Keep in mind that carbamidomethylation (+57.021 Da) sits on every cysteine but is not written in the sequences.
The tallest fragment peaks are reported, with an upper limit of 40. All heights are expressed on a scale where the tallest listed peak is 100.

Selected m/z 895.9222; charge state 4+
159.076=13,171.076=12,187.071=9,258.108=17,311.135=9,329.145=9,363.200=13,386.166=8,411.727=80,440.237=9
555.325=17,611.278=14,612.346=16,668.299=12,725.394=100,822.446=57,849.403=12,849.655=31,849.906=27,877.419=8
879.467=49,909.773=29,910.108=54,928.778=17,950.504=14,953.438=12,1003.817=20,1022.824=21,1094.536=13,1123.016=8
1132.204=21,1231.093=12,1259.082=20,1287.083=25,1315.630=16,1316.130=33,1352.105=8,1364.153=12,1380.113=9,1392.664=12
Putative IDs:
#1 GEP[Oxidation]GSAGPQGPP[Oxidation]GPSGEEGKRGPNGEAGSAGPP[Oxidation]GPP[Oxidation]GLR [unlikely]
Measured neutral mass: 3579.660 Da
Matched peaks:
159.076=13 a2,171.076=12 int(P[Oxidation]G),187.071=9 b2,258.108=17 int(P[Oxidation]GS),311.135=9 n/a,329.145=9 int(P[Oxidation]GSA),363.200=13 y7(2+),386.166=8 int(P[Oxidation]GSAG),411.727=80 y8(2+),440.237=9 y9(2+)
555.325=17 y5,611.278=14 n/a,612.346=16 y6,668.299=12 n/a,725.394=100 y7,822.446=57 y8,849.403=12 y37(4+),849.655=31 y37(4+) iso1,849.906=27 y37(4+) iso2,877.419=8 y28(3+)
879.467=49 y9,909.773=29 y29(3+),910.108=54 y29(3+) iso1,928.778=17 y30(3+),950.504=14 y10,953.438=12 n/a,1003.817=20 y32(3+),1022.824=21 y33(3+),1094.536=13 n/a,1123.016=8 n/a
1132.204=21 y37(3+),1231.093=12 n/a,1259.082=20 n/a,1287.083=25 n/a,1315.630=16 y28(2+),1316.130=33 y28(2+) iso1,1352.105=8 n/a,1364.153=12 y29(2+),1380.113=9 b31(2+),1392.664=12 y30(2+)

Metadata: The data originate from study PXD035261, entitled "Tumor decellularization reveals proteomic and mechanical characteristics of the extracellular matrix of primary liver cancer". This sample is of Homo sapiens origin. Digestion was done with trypsin. Instrument and fragmentation method: Orbitrap Fusion Lumos, HCD.